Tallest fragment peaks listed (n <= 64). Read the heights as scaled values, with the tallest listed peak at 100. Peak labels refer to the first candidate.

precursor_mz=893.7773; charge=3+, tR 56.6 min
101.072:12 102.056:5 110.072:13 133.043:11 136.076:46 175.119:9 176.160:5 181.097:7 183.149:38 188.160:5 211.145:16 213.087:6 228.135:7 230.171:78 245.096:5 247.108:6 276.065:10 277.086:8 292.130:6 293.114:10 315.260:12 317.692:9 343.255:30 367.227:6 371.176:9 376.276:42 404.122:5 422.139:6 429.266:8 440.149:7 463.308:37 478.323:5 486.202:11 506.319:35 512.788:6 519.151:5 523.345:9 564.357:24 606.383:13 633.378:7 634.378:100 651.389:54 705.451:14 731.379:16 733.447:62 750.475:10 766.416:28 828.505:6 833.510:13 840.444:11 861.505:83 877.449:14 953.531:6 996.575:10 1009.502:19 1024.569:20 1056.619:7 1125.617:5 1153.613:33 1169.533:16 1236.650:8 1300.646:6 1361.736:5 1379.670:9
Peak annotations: 376.276 -> y1 +K[TMT6plex]; 463.308 -> y2 +S; 564.357 -> y3 +T; 651.389 -> y4 +S; 766.416 -> y5 +D; 1009.502 -> y7 +DQ; 1169.533 -> y8 +C[Carbamidomethyl]; 1379.670 -> y10 +PL; 343.255 -> b1 +[TMT6plex]-L; 506.319 -> b2 +Y; 634.378 -> b3 +Q; 733.447 -> b4 +V; 861.505 -> b5 +Q; 1024.569 -> b6 +Y; 1153.613 -> b7 +E; 1300.646 -> b8 +M[Oxidation]; 633.378 -> y4-H2O; 877.449 -> y6-NH3; 1236.650 -> b8-CH4SO; 315.260 -> a1; 478.323 -> a2; 606.383 -> a3; 705.451 -> a4; 833.510 -> a5; 996.575 -> a6; 1125.617 -> a7; 183.149 -> int PL-CO; 211.145 -> int PL; 228.135 -> int QV; 245.096 -> int M[Oxidation]P; 276.065 -> int C[Carbamidomethyl]D; 277.086 -> int EM[Oxidation]; 292.130 -> int YQ; 293.114 -> int YE; 371.176 -> int PLC[Carbamidomethyl]; 404.122 -> int C[Carbamidomethyl]DQ; 422.139 -> int YEM[Oxidation]-H2O; 440.149 -> int YEM[Oxidation]; 486.202 -> int PLC[Carbamidomethyl]D; 519.151 -> int C[Carbamidomethyl]DQD; 101.072 -> Q immonium; 102.056 -> E immonium; 133.043 -> C(cam) immonium; 136.076 -> Y immonium; 230.171 -> whole tag
Likeliest peptide: [TMT6plex]-LYQVQYEM[Oxidation]PLC[Carbamidomethyl]DQDSTSK[TMT6plex] (99%)
Modified residues: a TMT 6/10/11-plex tag on the N-terminus, oxidation on M8, carbamidomethylation on C11 and a TMT 6/10/11-plex tag on K18; Molecular formula: C110[13C]8H185N25[15N]2O39S2; Monoisotopic mass: 2678.2974 Da; Error: +4.7 ppm; Backbone bonds with an ion: 15 of 17; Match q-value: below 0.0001; Taxon: Mus musculus; Order taken from the database: P9-L10, D12-Q13

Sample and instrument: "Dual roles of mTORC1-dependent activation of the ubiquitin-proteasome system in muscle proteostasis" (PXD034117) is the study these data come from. The sample originates from Mus musculus. Experimental condition: material: skeletal muscle. Protease used: trypsin. The experiment used Q Exactive HF as its mass spectrometer.